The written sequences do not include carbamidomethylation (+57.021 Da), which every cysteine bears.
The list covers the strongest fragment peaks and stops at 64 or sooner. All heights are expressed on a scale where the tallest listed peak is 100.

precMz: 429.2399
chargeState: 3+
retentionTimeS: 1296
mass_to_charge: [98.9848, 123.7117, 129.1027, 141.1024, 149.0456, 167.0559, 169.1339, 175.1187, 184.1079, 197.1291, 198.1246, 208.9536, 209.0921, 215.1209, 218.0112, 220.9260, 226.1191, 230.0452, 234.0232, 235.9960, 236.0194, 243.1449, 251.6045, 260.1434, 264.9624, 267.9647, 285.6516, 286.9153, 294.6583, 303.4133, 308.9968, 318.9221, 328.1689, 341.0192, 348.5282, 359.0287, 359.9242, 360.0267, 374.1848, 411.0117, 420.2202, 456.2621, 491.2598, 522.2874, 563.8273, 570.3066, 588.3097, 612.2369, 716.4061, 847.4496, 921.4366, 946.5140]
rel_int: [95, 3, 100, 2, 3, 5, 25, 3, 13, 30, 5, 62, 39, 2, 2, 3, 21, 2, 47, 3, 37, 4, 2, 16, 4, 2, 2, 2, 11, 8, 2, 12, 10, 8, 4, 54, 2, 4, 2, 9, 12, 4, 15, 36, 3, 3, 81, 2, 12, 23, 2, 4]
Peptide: NKPVMKPASGTR
Certainty: 0.99
PTMs: none
Molecular formula: C54H96N18O16S
Theoretical neutral mass: 1284.6972 Da
Matched intensity: 28%
Backbone bonds with an ion: 8 of 11
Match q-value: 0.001
Protein match: J domain-containing protein (Dvir\GJ17778, B4LTL8)
Species: Drosophila virilis
Stretches of unproven order: N1-K2, S9-T11
Fragment assignments: 175.1187 is y1; 420.2202 is y4; 491.2598 is y5; 588.3097 is y6; 294.6583 is y6(2+); 716.4061 is y7; 847.4496 is y8; 946.5140 is y9; 522.2874 is y10(2+); 348.5282 is y10(3+); 243.1449 is b2; 570.3066 is b5; 226.1191 is b2-NH3; 328.1689 is internal PVM; 456.2621 is internal KPVM

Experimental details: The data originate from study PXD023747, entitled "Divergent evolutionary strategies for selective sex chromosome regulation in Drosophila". Source species: Drosophila virilis. The sample: treatment: FLAG-only control pull-down; extract: anti-FLAG affinity purification, on-bead tryptic digest. Proteolysis was carried out with trypsin. Peptides were fragmented with HCD and the spectra were recorded on Q Exactive HF.